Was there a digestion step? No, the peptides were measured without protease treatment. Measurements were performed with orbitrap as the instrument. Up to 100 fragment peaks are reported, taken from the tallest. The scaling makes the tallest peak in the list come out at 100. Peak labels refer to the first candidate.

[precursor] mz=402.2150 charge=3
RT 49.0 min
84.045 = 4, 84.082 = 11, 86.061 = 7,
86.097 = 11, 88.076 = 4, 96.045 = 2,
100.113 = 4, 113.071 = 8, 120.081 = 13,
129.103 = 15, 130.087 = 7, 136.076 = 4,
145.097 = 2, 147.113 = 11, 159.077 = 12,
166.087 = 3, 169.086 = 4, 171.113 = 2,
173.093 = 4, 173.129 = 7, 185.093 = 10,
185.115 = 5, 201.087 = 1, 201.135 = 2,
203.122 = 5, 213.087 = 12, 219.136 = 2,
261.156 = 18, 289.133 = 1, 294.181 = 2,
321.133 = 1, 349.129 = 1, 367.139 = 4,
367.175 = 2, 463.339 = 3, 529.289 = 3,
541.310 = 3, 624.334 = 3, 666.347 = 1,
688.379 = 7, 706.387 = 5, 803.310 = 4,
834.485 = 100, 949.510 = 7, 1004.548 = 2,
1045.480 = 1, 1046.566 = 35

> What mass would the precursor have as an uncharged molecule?
1203.623 Da [(m/z − 1.00728) × 3].

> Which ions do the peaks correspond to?
147.113: y1; 294.181: y2; 834.485: y7; 949.510: y8; 1046.566: y9; 159.077: b2; 129.103: y1-H2O; 130.087: y1-NH3; 185.093: internal PS; 213.087: internal PD; 541.310: internal PSRSI; 688.379: internal PSRSIF; 84.082: imm(K-NH3); 86.097: imm(L/I); 120.081: imm(F)

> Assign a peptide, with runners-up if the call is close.
GTPDPSRSIFK (prob. 0.99)

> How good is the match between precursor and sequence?
Calc. m/z 402.2155, error -1.3 ppm.

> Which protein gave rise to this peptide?
Secernin-1 (SCRN1, Q12765), residues 296 to 306.